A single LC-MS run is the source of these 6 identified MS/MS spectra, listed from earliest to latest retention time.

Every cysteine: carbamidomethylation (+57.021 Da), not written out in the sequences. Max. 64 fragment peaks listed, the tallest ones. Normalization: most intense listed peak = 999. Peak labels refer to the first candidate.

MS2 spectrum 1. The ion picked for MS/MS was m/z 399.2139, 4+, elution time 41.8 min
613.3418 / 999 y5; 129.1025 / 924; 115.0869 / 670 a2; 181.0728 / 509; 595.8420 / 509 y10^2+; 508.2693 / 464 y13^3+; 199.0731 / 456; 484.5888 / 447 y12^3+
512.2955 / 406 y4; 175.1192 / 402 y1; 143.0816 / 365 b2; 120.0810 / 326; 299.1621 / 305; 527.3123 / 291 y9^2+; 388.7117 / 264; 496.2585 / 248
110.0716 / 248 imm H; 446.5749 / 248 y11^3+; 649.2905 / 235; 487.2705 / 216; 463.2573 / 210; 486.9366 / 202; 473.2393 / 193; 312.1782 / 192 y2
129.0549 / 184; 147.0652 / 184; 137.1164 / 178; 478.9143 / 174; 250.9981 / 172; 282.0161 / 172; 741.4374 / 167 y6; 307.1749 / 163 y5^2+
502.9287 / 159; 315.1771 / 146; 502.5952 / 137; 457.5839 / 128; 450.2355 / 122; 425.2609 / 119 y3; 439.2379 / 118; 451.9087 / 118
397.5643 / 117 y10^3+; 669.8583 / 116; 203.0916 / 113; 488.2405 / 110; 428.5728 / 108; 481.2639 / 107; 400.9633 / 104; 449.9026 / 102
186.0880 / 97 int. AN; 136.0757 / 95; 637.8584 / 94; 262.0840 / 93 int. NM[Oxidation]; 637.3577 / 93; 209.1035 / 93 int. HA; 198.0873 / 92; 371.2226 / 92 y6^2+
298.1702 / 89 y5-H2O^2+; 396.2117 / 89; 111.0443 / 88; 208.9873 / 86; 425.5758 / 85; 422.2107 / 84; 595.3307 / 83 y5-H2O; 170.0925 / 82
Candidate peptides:
* AANM[Oxidation]HAQIKTSLHR 0.99
Molecular formula: C66H112N24O20S
Protein match: Growth/differentiation factor 15 (GDF15, Q99988)
Location: 250-263

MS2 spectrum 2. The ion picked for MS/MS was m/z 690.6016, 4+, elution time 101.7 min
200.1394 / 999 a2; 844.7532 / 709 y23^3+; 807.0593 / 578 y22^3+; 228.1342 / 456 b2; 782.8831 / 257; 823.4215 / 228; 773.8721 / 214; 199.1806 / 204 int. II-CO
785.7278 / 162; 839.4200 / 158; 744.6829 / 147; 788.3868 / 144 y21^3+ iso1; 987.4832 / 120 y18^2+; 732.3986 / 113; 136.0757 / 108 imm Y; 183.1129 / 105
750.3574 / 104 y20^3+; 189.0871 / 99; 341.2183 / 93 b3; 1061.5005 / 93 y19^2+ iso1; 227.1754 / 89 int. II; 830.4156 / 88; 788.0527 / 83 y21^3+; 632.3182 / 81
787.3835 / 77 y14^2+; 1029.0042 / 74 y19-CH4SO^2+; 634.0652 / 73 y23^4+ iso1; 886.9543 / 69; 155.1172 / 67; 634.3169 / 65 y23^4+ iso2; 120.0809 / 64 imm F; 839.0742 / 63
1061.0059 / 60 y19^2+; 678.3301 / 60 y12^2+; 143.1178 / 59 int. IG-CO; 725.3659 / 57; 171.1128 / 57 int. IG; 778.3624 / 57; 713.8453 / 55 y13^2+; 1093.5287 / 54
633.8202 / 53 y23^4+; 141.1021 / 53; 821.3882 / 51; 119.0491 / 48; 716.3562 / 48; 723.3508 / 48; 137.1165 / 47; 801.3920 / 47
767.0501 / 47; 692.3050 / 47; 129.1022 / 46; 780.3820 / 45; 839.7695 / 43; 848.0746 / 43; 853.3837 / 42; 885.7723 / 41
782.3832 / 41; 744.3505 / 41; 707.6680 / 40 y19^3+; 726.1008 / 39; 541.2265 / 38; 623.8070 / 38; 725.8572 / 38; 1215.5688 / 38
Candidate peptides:
* NIIGLQM[Oxidation]GTNKFASQQGMTAYGTRR 0.90
Molecular formula: C116H191N37O37S2
Protein match: Calponin-1 (CNN1, P51911)
Location: 162-186

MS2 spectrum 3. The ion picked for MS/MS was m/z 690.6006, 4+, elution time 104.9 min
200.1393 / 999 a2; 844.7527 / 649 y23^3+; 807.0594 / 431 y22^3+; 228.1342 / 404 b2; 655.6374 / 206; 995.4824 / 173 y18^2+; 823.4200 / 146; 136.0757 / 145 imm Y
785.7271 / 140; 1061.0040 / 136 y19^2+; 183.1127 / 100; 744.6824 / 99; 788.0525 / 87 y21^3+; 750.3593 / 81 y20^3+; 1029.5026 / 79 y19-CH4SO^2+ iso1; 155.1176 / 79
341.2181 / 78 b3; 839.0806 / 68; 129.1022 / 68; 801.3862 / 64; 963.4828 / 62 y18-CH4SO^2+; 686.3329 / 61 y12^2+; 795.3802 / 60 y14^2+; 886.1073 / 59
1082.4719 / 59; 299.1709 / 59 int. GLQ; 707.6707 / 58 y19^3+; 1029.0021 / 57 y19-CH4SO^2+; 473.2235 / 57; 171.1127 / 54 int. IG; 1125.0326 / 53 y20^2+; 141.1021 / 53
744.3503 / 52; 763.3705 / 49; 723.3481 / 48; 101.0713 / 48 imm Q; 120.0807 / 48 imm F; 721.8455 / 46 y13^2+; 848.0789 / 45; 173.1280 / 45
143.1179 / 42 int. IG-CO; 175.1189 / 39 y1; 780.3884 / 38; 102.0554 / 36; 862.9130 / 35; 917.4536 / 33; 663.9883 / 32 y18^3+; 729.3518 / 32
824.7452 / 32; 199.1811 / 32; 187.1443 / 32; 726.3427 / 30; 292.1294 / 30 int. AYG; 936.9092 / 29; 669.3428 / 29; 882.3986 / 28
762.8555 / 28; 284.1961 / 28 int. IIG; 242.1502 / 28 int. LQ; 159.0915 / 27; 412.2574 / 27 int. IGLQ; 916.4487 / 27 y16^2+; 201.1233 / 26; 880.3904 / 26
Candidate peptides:
* NIIGLQMGTNKFASQQGM[Oxidation]TAYGTRR 0.90
Molecular formula: C116H191N37O37S2
Protein match: Calponin-1 (CNN1, P51911)
Location: 162-186

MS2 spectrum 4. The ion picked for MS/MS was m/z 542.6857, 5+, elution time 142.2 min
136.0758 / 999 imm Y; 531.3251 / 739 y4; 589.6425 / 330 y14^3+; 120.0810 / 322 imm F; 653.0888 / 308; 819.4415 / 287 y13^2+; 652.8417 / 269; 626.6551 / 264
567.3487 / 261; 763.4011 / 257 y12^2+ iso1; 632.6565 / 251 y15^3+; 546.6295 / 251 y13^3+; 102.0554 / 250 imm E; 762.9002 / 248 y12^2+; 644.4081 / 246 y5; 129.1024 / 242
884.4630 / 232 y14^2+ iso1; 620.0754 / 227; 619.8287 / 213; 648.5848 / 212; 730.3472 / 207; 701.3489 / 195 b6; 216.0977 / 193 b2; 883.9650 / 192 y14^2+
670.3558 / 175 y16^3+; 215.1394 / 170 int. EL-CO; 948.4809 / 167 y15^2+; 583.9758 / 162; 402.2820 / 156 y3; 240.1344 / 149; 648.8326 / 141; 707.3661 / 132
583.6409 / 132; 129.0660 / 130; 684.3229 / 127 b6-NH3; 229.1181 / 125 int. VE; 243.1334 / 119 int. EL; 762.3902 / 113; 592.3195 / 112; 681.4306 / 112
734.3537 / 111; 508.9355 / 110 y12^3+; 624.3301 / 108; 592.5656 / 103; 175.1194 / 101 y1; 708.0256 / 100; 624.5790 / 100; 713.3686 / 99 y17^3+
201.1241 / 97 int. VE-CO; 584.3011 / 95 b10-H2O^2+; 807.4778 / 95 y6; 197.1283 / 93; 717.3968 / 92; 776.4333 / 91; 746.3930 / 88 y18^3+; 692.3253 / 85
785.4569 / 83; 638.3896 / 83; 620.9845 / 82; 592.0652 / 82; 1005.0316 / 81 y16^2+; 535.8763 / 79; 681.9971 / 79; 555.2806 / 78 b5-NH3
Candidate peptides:
* TNEKVELQ[Deamidated]ELNDRFANYIEKVR 0.95
Molecular formula: C118H189N33O40
Protein match: Desmin (DES, P17661)
Location: 106-127

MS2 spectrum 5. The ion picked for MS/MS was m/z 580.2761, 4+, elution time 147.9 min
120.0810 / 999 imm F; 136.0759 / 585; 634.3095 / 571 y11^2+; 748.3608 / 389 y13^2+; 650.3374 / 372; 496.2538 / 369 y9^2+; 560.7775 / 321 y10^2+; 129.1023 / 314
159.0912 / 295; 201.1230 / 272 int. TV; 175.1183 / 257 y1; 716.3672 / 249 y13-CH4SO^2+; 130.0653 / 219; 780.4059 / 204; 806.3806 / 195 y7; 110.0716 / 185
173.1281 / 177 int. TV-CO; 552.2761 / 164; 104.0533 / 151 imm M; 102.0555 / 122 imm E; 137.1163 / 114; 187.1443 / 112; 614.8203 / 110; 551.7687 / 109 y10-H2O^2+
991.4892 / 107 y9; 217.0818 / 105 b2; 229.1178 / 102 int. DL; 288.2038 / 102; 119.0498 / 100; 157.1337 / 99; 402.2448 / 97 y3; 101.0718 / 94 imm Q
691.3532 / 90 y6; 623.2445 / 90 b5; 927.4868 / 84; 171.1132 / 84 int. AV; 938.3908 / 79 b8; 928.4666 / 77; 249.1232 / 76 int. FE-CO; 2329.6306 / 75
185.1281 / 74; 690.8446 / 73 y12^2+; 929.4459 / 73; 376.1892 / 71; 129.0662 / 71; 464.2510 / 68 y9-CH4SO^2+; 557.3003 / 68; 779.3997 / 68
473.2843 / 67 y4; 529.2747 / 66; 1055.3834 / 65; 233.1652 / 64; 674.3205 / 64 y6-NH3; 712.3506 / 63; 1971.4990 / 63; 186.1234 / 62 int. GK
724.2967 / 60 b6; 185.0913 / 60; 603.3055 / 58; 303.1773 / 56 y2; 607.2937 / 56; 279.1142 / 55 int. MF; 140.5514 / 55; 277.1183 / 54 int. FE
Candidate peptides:
* TDMFQTVDLFEGKDM[Oxidation]AAVQR 0.99
Molecular formula: C99H156N26O34S2
Protein match: Transgelin (TAGLN, Q01995)
Location: 109-128

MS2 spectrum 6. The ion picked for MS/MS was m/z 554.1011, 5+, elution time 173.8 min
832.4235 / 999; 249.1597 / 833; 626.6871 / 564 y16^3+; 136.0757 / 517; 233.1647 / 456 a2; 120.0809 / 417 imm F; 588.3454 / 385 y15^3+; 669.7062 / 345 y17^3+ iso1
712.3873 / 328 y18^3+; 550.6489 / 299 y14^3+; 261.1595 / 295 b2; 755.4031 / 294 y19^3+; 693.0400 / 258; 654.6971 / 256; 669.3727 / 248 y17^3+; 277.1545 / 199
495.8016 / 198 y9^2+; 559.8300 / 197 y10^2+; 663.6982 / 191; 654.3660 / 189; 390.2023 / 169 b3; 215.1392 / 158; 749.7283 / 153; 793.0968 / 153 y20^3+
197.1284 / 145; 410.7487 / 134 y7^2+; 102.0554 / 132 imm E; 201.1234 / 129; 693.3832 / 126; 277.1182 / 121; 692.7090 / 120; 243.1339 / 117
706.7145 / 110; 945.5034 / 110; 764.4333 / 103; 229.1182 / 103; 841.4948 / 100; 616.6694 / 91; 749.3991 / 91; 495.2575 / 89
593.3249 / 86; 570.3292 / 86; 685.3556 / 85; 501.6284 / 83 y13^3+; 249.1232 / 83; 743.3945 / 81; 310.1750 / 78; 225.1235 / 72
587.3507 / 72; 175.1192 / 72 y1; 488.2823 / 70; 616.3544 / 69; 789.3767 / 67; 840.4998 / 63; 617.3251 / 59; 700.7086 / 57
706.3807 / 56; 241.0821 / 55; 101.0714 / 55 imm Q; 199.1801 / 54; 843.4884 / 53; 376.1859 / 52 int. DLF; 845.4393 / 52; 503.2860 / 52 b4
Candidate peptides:
* LFELEEQDLFRDIQGLPRHAALR 0.99
Molecular formula: C124H196N36O36
Protein match: EH domain-containing protein 2 (EHD2, Q9NZN4)
Location: 270-292

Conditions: Sample organism: Homo sapiens. Sample details: material: FFPE prostate tissue; extract: whole cell protein extract; method: super-SILAC spike-in, SAX fractionation, Q Exactive. Proteolysis: trypsin. Fragmentation type: HCD.